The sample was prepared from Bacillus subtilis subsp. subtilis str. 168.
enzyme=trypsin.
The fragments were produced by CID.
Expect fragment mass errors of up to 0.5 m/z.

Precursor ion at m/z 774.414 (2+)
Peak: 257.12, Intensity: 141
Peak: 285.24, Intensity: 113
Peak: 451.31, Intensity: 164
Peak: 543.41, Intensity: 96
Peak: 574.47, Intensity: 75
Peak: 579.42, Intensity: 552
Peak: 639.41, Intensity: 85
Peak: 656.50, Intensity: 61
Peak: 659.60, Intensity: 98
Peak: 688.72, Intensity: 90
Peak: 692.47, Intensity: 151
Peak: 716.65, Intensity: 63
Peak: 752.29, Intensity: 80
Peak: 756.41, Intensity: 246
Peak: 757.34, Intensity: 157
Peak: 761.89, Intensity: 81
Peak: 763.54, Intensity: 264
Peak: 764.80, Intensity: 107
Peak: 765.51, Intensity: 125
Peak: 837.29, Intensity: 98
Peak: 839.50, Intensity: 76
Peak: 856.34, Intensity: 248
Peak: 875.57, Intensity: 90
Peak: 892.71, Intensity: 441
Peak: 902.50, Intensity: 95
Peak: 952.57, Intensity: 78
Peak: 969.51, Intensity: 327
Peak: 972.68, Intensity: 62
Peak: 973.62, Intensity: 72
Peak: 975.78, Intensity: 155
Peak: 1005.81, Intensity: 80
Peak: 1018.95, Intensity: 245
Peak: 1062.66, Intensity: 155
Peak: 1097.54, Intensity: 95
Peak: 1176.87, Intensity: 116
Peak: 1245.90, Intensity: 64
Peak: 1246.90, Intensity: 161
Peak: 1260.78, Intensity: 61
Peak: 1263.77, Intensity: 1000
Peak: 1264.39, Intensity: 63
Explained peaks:
1263.77 → y11
579.42 → y4
892.71 → y7
969.51 → b9
763.54 → y6
451.31 → y3
1062.66 → y9
692.47 → y5
257.12 → a2
765.51 → p-H2O^2
1176.87 → y10
285.24 → b2
543.41 → b5
1097.54 → b10
875.57 → y7-NH3
639.41 → b6-NH3
1005.81 → y8
952.57 → b9-NH3
839.50 → b8-NH3
1245.90 → y11-H2O
1260.78 → b11
656.50 → b6
Assignment: [Carbamidomethyl]-NISNGLEAIQYLR [0.85]
Modified residues: carbamidomethylation on the N-terminus
Molecular formula: C67H110N20O22
Calculated mass: 1546.8104 Da
Bonds covered: 10 of 12
Source protein: 2-oxoglutarate dehydrogenase E1 component (odhA, P23129)
Residues: 135-147
Species: Bacillus subtilis
Order not shown by the fragments: N1-I2, L12-R13